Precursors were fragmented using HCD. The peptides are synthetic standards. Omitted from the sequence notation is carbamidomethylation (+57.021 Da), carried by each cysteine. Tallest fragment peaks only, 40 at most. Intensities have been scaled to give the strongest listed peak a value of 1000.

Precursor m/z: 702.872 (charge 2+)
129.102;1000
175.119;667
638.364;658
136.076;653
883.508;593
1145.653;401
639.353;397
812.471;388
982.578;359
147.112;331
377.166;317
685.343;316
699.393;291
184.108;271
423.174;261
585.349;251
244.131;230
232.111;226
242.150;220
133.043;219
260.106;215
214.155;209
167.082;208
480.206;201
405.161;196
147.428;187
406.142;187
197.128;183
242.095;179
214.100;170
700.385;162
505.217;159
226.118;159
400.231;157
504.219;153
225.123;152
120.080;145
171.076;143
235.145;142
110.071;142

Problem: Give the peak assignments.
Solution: 175.119 (y1 +R); 400.231 (y4 +GAP); 585.349 (y6 +GK); 699.393 (y7 +N); 812.471 (y8 +L); 883.508 (y9 +A); 982.578 (y10 +V); 1145.653 (y11 +Y); 260.106 (b2 +QM); 423.174 (b3 +Y); 242.095 (b2-H2O); 405.161 (b3-H2O); 406.142 (b3-NH3); 504.219 (b4-H2O); 505.217 (b4-NH3); 232.111 (a2); 226.118 (internal GAP); 136.076 (imm. Y)

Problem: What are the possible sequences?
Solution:
1) QMYVALNGKGAPR	high, 99%

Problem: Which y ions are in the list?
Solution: y1, y4, y6, y7, y8, y9, y10 and y11.

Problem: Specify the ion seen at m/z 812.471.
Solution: Ion y8 is the peak at m/z 812.471: the last 8 residues (LNGKGAPR), charge 1+.